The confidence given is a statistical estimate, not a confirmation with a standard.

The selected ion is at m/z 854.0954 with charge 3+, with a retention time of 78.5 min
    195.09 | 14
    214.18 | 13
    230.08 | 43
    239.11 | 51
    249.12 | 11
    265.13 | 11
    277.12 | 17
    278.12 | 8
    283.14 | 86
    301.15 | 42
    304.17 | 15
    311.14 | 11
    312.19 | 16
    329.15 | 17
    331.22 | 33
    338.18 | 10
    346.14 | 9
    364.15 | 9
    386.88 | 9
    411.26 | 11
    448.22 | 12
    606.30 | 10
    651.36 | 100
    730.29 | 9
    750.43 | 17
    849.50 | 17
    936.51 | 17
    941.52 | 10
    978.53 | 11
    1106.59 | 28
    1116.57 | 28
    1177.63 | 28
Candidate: GDGVFESIGVIDGHAQEVVPHLER
Estimated confidence: 90%
Modified residues: none | Chemical formula: C112H174N32O37 | Monoisotopic mass: 2559.2718 Da | Mass error: -2.9 ppm | Bonds covered: 9 of 23 | Precursor neutral mass: 2559.264 Da | Order taken from the database: G1-G3, F5-H14, P20-L22, E23-R24
Peaks accounted for: 195.09 internal GH; 230.08 b3; 249.12 internal FE-CO; 277.12 internal FE; 301.15 a4; 304.17 y2; 311.14 b4-H2O; 329.15 b4; 346.14 internal FES-H2O; 364.15 internal FES; 651.36 y5; 750.43 y6; 849.50 y7; 978.53 y8; 1106.59 y9; 1116.57 y20++; 1177.63 y10

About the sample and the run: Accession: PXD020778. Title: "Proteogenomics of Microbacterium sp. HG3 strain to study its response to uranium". The sample was prepared from Microbacterium sp. Experimental condition: strain: HG3. Proteolysis: trypsin. Run on Q Exactive HF.